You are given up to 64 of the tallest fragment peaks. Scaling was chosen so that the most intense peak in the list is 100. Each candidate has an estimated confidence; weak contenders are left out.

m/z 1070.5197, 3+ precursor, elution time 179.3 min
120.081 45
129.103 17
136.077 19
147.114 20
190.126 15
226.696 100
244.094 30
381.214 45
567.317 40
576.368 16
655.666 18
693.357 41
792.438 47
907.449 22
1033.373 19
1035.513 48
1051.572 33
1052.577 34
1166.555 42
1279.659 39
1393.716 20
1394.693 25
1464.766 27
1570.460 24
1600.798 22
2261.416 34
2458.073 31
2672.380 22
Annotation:
147.114  y1
381.214  y3
567.317  y5
1051.572  y9
1393.716  y12
1464.766  y13
693.357  b6
792.438  b7
907.449  b8
1035.513  b9
1166.555  b10
1279.659  b11
129.103  y1-H2O
244.094  internal-DQ
120.081  immonium F
136.077  immonium Y
1052.577  y9 M+1
Call: HVVLDEVDQMLDM(ox)GFADQVEEILSVAYK
How sure: 90%
Modified residues: oxidation on M13
Explained intensity: 63%
Backbone bonds with an ion: 12 of 27
Protein match: Nucleolar RNA helicase 2 (DDX21, Q9NR30)
Residues: 335-362
Species: Homo sapiens
Residues the ladder does not order: H1-E6, D12-F15, D17-V19, E20-L23, S24-V25, A26-Y27

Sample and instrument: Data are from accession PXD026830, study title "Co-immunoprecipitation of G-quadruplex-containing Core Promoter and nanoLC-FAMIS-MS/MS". Sample origin: Homo sapiens. Recorded for this sample: strain: HEK293T; material: nuclear extract; extract: pull-down with biotinylated G4-containing core promoter DNA; treatment: TMPyP4; dose: 20 µM. Enzymatic digestion was performed using trypsin. The fragmentation method was HCD, and the measurements were made on Orbitrap Exploris 480.